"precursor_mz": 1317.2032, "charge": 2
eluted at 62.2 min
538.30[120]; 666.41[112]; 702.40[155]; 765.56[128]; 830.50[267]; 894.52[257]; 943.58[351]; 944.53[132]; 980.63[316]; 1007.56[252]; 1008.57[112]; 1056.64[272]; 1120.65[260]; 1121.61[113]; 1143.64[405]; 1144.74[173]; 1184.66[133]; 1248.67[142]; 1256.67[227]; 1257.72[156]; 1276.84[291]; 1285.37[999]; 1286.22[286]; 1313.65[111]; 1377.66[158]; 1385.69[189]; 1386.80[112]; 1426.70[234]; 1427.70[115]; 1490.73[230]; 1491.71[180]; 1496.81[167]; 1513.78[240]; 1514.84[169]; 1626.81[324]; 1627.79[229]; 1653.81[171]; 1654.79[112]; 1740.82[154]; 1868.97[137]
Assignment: [iTRAQ8plex]-NM[Oxidation]AEQIIQEIYSQVQSK[iTRAQ8plex] - 0.99
Modifications: an iTRAQ 8-plex tag on the N-terminus, oxidation on M2 and an iTRAQ 8-plex tag on K17
Molecular formula: C100[13C]14H189N29[15N]2O37S
Monoisotopic mass: 2632.3992 Da
Precursor mass error: -2.8 ppm
Intensity explained: 62%
Backbone bonds with an ion: 10 of 16
Protein match: Transketolase (Tkt, P50137)
Position in protein: 265-281
Precursor neutral mass: 2632.392 Da
Order not shown by the fragments: N1-Q5, Q15-K17
Matched peaks: y7 1143.64; y11 1626.81; y6 980.63; b7 1120.65; b5 894.52; b6 1007.56; y10 1513.78; b10 1490.73; y11 13C 1627.79; y8 1256.67; y9 1385.69; b10 13C 1491.71; y7 13C 1144.74; b11 1653.81; y10 13C 1514.84; y10-NH3 1496.81; b9 1377.66; y8 13C 1257.72; b12 1740.82; b8 1248.67; b13 1868.97; y4 765.56; y2 or a2 538.30; b7 13C 1121.61; y9 13C 1386.80; b6 13C 1008.57; b11 13C 1654.79; y3 666.41

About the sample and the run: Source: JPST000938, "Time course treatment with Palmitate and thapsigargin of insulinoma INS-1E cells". Sample species: Rattus rattus. Protein digestion was performed with trypsin. Spectra were acquired by CID fragmentation; the instrument was LTQ Orbitrap Velos. The fragment scans are low resolution (about ±0.5 m/z).